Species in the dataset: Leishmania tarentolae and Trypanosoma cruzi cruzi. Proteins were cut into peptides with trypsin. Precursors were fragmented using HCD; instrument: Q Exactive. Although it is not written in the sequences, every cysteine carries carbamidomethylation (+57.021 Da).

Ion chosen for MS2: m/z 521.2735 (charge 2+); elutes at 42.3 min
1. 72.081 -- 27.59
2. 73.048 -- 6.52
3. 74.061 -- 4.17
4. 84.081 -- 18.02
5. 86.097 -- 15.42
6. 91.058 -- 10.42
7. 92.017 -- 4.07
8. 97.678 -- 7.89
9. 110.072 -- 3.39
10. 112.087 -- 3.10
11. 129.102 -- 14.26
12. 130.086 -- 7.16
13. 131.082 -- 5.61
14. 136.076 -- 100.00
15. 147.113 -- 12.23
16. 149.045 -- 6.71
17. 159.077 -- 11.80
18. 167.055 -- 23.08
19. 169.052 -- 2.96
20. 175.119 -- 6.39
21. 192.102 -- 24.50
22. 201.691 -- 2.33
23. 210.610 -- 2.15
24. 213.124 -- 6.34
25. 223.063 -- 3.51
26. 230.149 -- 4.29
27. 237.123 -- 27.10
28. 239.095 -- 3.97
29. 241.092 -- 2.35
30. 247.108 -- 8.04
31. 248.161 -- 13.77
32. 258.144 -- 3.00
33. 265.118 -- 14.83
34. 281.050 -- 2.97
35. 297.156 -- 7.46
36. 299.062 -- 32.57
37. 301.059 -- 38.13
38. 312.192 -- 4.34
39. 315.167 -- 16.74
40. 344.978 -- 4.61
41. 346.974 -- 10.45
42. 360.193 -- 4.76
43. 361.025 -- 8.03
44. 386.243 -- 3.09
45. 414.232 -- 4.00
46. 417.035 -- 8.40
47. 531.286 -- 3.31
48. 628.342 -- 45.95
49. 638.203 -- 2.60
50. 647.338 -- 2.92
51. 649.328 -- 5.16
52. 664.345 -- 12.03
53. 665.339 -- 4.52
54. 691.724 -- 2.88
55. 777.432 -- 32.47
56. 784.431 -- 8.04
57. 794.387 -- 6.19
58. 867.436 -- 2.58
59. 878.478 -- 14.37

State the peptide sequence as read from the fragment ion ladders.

The precursor ion at m/z 521.2735 carries charge 2+, so its neutral mass is 1040.532 Da.

y ions read from the C-terminal end; the starting point is water plus a proton (19.018):
y1 147.113: +128.095 = K
y2 248.161: +101.048 = T
y? 664.345: +416.184 = a gap, not read here
y? 777.432: +113.087 = L/I
y? 878.478: +101.046 = T
Interval from the last y ion to the full peptide (MH+): 163.06 = Y

b ladder (N-terminus first), start = proton (1.007):
b2 265.118: +264.111 = perhaps T + Y (order unknown)
b? 665.339: +400.221 = a gap, not read here
b? 794.387: +129.048 = E
From the final b ion to the full peptide (MH+, water subtracted): 229.14 = perhaps K + T (order unknown)

b 665.339 plus y 664.345 differs from the neutral mass plus two protons by 287.14 = perhaps M + R, or T + W (order unknown)

Reading, N- to C-terminus: YTL[287.14]ETK (unresolved stretches are given as masses). L = Leu or Ile.

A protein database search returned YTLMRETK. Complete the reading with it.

287.14: MR, 287.142 by calculation
The whole peptide comes to 1040.532 Da, against 1040.532 measured.

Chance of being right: 99%
Identified fragments:
mz,ion
147.113,y1
248.161,y2
664.345,y5
777.432,y6
878.478,y7
265.118,b2
665.339,b5
794.387,b6
129.102,y1-H2O
130.086,y1-NH3
230.149,y2-H2O
247.108,b2-H2O
360.193,b3-H2O
647.338,b5-H2O
237.123,a2
74.061,imm. T
84.081,imm. K-NH3
86.097,imm. L/I
112.087,imm. R-NH3
136.076,imm. Y